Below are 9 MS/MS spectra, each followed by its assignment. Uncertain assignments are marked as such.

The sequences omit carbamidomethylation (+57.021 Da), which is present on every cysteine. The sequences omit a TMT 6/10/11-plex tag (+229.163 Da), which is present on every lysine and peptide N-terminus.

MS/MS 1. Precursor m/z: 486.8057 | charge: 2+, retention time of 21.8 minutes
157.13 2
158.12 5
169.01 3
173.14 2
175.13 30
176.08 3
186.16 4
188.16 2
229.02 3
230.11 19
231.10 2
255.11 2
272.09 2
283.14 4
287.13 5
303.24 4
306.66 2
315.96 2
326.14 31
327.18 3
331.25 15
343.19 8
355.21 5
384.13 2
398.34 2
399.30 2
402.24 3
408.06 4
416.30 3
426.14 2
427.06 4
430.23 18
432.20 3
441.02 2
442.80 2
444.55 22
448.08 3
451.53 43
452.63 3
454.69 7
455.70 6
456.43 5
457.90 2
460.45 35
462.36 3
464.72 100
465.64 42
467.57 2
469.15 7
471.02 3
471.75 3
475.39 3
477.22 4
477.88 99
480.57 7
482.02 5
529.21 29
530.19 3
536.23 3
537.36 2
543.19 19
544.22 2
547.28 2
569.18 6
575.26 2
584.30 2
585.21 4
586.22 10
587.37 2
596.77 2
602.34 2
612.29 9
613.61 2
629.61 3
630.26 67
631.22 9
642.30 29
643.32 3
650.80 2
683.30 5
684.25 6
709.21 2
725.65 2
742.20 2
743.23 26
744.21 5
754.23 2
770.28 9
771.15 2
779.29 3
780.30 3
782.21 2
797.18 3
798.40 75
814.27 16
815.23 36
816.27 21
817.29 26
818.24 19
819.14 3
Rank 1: TVVTPAR (tentative, 45%)
Peak annotations:
ion	m/z
y1	175.13
a1	303.24
b1	331.25
y3	343.19
a2	402.24
y4-18	426.14
b2	430.23
parent-18^2+	477.88
b3	529.21
b3 isotope	530.19
y5	543.19
y5 isotope	544.22
b4-18	612.29
b4	630.26
b4 isotope	631.22
y6	642.30
y6 isotope	643.32
b6-18	780.30
b6	798.40

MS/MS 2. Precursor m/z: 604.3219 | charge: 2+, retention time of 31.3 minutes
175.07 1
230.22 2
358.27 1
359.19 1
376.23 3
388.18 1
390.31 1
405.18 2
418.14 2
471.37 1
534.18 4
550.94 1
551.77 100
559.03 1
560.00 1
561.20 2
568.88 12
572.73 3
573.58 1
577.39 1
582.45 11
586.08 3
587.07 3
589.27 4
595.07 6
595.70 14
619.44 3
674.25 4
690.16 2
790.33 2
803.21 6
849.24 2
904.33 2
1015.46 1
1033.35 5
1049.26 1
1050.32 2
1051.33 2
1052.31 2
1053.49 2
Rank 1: ETETITER (fair, 80%)
Peak annotations:
ion	m/z
b3	589.27
parent-18^2+	595.07
y5	619.44
b5	803.21
y7	849.24
b6	904.33
b7	1033.35

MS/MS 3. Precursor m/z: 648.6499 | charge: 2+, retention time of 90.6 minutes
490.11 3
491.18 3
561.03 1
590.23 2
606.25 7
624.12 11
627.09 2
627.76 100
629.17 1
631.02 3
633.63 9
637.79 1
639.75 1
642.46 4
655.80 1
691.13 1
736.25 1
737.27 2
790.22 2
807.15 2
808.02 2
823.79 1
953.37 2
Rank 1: unidentified

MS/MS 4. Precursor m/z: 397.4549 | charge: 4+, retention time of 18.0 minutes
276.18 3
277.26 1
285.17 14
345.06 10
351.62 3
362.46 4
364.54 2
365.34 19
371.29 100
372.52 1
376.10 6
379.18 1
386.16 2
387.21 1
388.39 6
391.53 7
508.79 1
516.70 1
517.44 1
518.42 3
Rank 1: unassigned

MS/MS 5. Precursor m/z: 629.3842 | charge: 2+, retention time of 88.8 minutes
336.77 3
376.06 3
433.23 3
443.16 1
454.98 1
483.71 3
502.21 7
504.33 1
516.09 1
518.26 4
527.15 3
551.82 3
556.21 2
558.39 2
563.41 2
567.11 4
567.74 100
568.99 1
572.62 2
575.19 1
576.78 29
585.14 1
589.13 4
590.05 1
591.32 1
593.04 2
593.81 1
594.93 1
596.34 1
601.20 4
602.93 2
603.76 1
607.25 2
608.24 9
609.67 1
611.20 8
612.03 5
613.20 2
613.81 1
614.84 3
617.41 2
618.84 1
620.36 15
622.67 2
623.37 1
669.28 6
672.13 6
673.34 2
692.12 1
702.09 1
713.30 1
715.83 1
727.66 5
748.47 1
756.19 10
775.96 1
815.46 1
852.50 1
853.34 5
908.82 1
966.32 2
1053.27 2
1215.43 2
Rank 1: not identified

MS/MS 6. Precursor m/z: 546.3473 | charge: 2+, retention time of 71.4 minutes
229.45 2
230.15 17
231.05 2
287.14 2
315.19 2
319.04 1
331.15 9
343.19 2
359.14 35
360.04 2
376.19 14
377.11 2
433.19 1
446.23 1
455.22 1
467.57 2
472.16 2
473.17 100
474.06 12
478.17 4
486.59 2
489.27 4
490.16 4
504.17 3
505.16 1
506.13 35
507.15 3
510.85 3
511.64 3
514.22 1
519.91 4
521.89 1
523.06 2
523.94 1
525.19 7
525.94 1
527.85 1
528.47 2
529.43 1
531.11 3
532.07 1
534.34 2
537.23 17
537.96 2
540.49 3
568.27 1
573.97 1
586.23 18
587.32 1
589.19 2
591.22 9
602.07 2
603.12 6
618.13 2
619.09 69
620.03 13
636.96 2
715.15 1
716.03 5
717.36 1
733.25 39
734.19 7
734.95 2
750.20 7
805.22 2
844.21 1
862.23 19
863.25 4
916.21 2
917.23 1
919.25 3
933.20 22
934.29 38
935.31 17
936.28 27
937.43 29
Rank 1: unassigned

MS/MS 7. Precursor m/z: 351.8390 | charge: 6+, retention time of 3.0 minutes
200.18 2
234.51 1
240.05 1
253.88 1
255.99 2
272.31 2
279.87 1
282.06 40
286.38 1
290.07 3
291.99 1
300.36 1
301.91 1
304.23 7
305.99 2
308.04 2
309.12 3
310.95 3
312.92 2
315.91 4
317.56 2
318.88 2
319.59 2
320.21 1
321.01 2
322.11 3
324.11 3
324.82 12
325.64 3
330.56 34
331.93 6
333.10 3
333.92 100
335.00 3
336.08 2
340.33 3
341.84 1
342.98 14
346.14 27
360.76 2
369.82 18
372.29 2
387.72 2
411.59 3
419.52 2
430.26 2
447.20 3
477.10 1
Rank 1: no reliable match

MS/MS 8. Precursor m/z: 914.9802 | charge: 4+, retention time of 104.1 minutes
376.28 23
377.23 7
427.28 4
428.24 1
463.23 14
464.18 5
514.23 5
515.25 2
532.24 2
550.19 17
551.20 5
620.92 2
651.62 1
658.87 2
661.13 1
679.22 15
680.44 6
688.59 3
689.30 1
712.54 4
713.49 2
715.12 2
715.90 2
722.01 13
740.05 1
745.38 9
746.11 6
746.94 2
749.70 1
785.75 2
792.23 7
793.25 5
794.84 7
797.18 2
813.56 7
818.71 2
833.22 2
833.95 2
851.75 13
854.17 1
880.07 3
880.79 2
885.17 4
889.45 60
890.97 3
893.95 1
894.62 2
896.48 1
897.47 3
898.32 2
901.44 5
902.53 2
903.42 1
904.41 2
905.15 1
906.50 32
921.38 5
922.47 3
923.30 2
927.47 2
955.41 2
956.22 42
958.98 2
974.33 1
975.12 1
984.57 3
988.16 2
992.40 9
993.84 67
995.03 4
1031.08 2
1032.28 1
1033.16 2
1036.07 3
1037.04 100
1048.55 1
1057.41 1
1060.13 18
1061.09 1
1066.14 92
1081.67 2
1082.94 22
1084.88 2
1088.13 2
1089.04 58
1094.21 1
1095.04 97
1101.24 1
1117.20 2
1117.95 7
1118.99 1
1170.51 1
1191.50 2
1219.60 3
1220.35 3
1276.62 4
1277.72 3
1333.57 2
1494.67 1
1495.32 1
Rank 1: LLGIHCHNAALTEMCLVAFGNLAELESSK (firm, 98%)
Share of listed intensity explained: 35% | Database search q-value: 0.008 | Residues whose order the peaks leave open: L1-A10, L11-V17, A18-N21
Peak annotations:
ion	m/z
y1	376.28
y1 isotope	377.23
y2	463.23
y2 isotope	464.18
y3	550.19
y3 isotope	551.20
b10^2+	658.87
y4	679.22
b17^3+	722.01
b5-18 or b18^3+	745.38
y5	792.23
b21^3+	851.75
b22^3+	889.45
y6	921.38
y6 isotope	922.47
b24^3+	956.22
y7	992.40
b25^3+	993.84

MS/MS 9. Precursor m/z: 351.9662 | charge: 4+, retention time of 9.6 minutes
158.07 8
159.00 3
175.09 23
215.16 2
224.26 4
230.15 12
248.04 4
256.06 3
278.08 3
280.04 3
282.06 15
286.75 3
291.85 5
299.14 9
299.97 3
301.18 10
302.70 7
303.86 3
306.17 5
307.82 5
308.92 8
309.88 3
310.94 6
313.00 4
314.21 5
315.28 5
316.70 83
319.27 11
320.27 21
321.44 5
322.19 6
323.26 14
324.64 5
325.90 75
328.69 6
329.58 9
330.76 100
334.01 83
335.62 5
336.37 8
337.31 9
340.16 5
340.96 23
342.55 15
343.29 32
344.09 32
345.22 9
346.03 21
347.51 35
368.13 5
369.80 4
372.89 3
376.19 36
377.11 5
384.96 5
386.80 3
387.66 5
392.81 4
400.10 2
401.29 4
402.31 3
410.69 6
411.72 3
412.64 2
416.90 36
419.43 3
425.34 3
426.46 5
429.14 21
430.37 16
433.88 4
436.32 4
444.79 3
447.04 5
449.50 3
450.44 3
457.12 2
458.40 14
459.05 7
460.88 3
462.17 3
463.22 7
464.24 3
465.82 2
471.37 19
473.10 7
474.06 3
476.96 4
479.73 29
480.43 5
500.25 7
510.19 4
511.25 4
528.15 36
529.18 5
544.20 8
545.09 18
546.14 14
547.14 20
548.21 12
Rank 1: not identified

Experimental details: The sample was sourced from Mus musculus. Proteins were subjected to digestion with trypsin. The peptide ions were fragmented by CID. MS2 resolution: low (0.5 m/z tolerance).